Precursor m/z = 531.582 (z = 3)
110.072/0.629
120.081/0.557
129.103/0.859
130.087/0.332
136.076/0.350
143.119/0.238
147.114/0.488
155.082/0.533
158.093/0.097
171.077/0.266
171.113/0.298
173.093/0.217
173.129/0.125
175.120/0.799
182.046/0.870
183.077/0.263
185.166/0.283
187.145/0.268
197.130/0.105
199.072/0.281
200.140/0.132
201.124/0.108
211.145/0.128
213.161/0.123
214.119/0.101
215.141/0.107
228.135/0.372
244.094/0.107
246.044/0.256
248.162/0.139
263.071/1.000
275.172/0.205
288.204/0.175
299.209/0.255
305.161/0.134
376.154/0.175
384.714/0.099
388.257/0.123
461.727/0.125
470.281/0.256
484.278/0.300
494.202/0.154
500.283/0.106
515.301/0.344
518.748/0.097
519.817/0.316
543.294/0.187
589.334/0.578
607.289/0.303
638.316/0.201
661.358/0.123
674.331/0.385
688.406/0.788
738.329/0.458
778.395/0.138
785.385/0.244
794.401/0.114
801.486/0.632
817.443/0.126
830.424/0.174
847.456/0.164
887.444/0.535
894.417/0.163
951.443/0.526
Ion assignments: y1 +K = 147.114; y2 +T = 248.162; y6 = 638.316; y7 +F = 785.385; y8^2+ +H = 461.727; y9^2+ +N = 518.748; y1-H2O = 129.103; y1-NH3 = 130.087; b2-H2O = 183.077; a2 = 173.093; imm(H) = 110.072; imm(F) = 120.081
Proposed peptide: EAENINHFGGEFTK
Reliability: fairly high
Molecular formula: C70H101N19O24; Matched intensity: 22%; Bonds covered: 6 of 13; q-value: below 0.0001; Precursor neutral mass: 1591.724 Da; Order not shown by the fragments: E1-I5, G9-F12

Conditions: The peptides result from digestion with trypsin. Method used for fragmentation: HCD.